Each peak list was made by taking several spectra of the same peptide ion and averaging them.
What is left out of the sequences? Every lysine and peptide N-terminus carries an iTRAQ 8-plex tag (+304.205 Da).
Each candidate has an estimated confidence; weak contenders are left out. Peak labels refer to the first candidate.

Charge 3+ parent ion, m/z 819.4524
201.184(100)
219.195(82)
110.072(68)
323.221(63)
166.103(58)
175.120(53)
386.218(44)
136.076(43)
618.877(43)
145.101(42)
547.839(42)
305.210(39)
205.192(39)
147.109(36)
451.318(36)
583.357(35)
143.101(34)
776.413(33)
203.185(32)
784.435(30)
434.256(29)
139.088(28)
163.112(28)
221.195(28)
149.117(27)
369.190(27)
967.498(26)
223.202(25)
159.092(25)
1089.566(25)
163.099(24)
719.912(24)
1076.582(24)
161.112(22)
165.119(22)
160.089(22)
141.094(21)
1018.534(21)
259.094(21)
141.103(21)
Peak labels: y(1) = 175.12; y(3) = 386.22; y(6) = 776.41; y(8) = 1018.53; y(9) = 1089.57; b(1) = 434.26; b(4)^2 = 547.84; b(5)^2 = 583.36; b(6)^2 = 618.88; b(8)^2 = 719.91; b(9)^2 = 784.44; y(3)-NH3 = 369.19; immonium Y = 136.08; intact tag = 305.21
Proposed peptides:
#1 EKVEAAMAELNYIPNR | 0.99
Elemental formula: C94[13C]14H178N28[15N]2O32S
Calculated mass: 2455.3355 Da
Explained intensity: 34%
Cleavages seen: 10 of 15
Taxon: Escherichia coli

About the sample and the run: Taxon: Escherichia coli. MS2 fragmentation method: HCD.